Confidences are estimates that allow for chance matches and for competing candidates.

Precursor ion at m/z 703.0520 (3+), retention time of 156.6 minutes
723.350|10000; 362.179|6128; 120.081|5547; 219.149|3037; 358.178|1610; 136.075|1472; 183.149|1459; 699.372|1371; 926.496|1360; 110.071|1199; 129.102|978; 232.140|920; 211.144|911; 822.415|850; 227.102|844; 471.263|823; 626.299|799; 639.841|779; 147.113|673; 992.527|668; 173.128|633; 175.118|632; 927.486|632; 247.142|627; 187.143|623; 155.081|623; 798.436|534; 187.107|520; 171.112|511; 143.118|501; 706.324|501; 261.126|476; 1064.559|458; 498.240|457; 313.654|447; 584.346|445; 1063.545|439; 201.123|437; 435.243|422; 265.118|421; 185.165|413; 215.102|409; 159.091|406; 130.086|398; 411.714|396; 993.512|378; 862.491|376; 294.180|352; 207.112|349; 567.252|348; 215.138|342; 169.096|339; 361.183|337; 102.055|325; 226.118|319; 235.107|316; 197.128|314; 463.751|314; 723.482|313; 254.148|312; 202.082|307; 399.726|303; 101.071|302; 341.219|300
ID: FVPIM[Oxidation]LLDVAGLVPGAHEGR
Confidence: confident
Chemical formula: C96H155N25O26S
Error: +2.2 ppm
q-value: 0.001
Assignments: 175.12 = y1, 232.14 = y2, 361.18 = y3, 498.24 = y4, 626.30 = y6, 313.65 = y6 2+, 723.35 = y7, 362.18 = y7 2+, 822.42 = y8, 411.71 = y8 2+, 992.53 = y10, 247.14 = b2, 706.32 = y7-NH3, 927.49 = b8-H2O, 219.15 = a2, 143.12 = int. VA-CO, 155.08 = int. PG, 171.11 = int. VA, 183.15 = int. PI-CO, 187.11 = int. DV-CO, 197.13 = int. VP, 211.14 = int. PI, 215.10 = int. DV, 226.12 = int. PGA, 254.15 = int. VPG, 261.13 = int. IM[Oxidation], 341.22 = int. VAGL, 358.18 = int. PIM[Oxidation], 471.26 = int. PIM[Oxidation]L, 584.35 = int. PIM[Oxidation]LL, 699.37 = int. PIM[Oxidation]LLD, 102.06 = immonium E, 110.07 = immonium H, 120.08 = immonium F

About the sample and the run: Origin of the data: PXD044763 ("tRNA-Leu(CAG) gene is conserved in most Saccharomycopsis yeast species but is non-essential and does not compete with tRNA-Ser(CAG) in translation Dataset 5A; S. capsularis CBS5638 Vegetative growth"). The specimen is from Saccharomycopsis capsularis. Protease used: trypsin. The peptide ions were fragmented by HCD; the mass spectrometer was Q Exactive.